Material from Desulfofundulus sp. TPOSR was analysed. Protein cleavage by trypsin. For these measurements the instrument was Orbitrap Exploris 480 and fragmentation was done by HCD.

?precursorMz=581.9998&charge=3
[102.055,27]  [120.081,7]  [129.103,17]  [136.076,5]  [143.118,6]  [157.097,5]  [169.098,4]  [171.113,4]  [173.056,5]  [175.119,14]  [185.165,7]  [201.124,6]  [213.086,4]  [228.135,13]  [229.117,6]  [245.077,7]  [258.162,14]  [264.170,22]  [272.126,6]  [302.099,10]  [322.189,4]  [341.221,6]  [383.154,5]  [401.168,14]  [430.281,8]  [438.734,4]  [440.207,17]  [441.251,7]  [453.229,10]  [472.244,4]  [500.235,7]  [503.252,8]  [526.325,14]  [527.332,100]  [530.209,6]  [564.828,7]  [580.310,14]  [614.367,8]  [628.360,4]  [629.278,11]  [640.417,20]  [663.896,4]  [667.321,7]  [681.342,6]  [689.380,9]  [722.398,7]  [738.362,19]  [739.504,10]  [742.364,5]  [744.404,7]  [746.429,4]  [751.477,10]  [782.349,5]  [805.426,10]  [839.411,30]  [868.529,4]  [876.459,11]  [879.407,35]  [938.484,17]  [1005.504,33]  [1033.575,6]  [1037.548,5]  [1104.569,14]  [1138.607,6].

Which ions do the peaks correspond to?
102.055 (E immonium), 175.119 (y1+), 264.170 (y5++), 272.126 (internal-AAE), 430.281 (y4+), 438.734 (b9++), 503.252 (b10++), 527.332 (y5+), 580.310 (b5+), 640.417 (y6+), 805.426 (b8+), 868.529 (y8+), 876.459 (b9+), 1005.504 (b10+), 1104.569 (b11+)

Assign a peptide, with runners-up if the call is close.
1. ILDHTPGAAEVLPAIAR | almost certain, 99%

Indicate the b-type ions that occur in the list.
b5, b8, b9, b10 and b11.

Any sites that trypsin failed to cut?
None present.